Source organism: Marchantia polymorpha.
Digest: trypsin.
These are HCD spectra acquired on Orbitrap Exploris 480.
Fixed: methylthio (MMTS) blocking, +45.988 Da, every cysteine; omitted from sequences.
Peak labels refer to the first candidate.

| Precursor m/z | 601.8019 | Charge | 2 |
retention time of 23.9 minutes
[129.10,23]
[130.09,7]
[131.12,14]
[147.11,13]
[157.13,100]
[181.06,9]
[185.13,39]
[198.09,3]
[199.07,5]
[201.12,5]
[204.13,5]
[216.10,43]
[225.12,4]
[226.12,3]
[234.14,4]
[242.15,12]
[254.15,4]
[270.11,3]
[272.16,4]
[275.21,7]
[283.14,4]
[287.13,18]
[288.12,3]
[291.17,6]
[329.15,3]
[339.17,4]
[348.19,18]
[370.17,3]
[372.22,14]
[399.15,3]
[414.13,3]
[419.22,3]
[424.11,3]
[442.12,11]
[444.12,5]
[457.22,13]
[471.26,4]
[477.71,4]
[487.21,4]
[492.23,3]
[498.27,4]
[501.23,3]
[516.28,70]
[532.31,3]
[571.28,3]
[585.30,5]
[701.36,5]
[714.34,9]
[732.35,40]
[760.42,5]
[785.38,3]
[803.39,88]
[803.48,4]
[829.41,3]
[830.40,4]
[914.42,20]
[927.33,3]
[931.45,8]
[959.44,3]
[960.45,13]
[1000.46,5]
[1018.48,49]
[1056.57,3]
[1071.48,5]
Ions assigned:
147.11  y1 +K
234.14  y2 +S
291.17  y3 +G
348.19  y4 +G
419.22  y5 +A
516.28  y6 +P
732.35  y8 +ES
803.39  y9 +A
931.45  y10 +Q
1018.48  y11 +S
185.13  b2 +AI
272.16  b3 +S
471.26  b5 +QA
129.10  y1-H2O
130.09  y1-NH3
498.27  y6-H2O
585.30  y7-H2O
714.34  y8-H2O
785.38  y9-H2O
914.42  y10-NH3
457.22  y10-H2O++
1000.46  y11-H2O
501.23  y11-NH3++
254.15  b3-H2O
157.13  a2
198.09  internal SQ-H2O
201.12  internal IS
216.10  internal SQ
226.12  internal PAG
270.11  internal AES-H2O
283.14  internal PAGG
287.13  internal SQA
288.12  internal AES
329.15  internal QAE
370.17  internal PAGGS
Putative IDs:
- AISQAESPAGGSK, secure
Monoisotopic mass: 1201.5939 Da | Error: -3.8 ppm | Protein match: Uncharacterized protein (AXG93_2381s1380, A0A176VQ56) | Observed mass: 1201.589 Da | Peptide ends: one end was not made by the enzyme